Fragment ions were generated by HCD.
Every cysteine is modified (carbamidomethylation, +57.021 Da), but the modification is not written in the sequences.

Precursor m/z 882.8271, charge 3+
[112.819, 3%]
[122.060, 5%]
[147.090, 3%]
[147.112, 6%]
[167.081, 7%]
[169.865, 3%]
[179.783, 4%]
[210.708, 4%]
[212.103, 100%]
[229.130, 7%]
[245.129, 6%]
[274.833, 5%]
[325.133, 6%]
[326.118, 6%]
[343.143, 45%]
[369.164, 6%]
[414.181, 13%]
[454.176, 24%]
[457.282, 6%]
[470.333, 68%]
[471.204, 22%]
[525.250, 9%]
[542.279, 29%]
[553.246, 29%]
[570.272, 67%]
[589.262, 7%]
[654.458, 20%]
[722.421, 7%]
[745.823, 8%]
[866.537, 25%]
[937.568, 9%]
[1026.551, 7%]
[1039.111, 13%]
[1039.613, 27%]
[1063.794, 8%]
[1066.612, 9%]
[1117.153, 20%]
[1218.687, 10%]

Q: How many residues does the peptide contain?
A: Residues: 25.

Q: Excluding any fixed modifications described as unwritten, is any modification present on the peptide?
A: No, there is none to report.

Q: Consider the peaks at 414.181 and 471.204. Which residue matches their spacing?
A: With a residue mass of 57.021, glycine (G) matches the gap of 57.023.

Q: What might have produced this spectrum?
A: PNMAGVPFLVLANKQEAPDALPLLK, confident, 99%

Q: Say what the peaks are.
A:
mz,ion
147.112,y1
212.103,b2
245.129,internal-PF
325.133,b3-H2O
326.118,b3-NH3
343.143,b3
414.181,b4
454.176,b5-NH3
457.282,internal-VPFL
470.333,y4
471.204,b5
542.279,a6
553.246,b6-NH3
570.272,b6
654.458,y6
866.537,y8
937.568,y9
1026.551,b10
1039.111,y19^2+
1039.613,y19^2+ M+1
1066.612,y10
1117.153,y21^2+